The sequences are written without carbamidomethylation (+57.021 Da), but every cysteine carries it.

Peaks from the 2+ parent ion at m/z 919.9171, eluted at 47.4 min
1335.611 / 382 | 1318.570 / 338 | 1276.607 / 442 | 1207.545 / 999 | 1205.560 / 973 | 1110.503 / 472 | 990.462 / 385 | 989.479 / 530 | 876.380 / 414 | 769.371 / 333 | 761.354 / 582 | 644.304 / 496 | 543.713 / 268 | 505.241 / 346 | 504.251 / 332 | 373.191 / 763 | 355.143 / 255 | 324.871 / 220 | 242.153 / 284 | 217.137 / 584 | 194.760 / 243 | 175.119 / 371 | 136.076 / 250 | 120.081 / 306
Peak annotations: y12 at 1207.545, b3 at 373.191, a2 at 217.137, y8 at 761.354, y10 at 989.479, y9 at 876.380, y13 at 1335.611, y1 at 175.119, b12-NH3 at 1318.570, y5 at 504.251
Best hit: MIQMQSMLDAADNSGAR - near certain
PTMs: none; Matched intensity: 50%; Bond coverage: 8 of 16; Neutral mass: 1837.820 Da; Order taken from the database: M1-Q3, S6-M7, A10-D12, N13-A16

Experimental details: Conditions of this sample: organism: Turritopsis sp; material: early stolon; treatment: mechanical injury. The sample was digested using trypsin. Acquired on LTQ Orbitrap with HCD.